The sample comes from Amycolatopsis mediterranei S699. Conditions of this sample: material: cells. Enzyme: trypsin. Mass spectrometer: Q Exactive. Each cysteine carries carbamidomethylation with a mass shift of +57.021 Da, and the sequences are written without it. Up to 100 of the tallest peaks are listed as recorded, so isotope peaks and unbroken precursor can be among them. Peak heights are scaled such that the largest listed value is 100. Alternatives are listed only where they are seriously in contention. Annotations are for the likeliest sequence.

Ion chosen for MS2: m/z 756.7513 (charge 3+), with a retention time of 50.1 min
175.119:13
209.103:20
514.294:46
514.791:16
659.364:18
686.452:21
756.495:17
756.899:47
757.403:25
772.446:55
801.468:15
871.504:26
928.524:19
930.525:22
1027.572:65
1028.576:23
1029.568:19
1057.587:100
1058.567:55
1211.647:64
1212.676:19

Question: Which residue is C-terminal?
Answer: That is arginine (R).

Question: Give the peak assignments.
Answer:
  175.119 y1
  686.452 y6
  801.468 y7
  930.525 y8
  1027.572 y9
  514.294 y9²⁺
  1211.647 y11
  659.364 b5
  772.446 b6
  871.504 b7
  928.524 b8
  1057.587 b9
  514.791 y9²⁺ 13C
  1028.576 y9 13C

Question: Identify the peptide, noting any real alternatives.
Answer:
#1 RFQQVLVGEPSPEDTIAILR, probability 0.99

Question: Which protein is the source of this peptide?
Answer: Chaperone protein ClpB (clpB, A0A9R0P8C6), residues 335 to 354.

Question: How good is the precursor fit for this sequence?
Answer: Theoretical m/z = 756.7497, thus error = +2.1 ppm.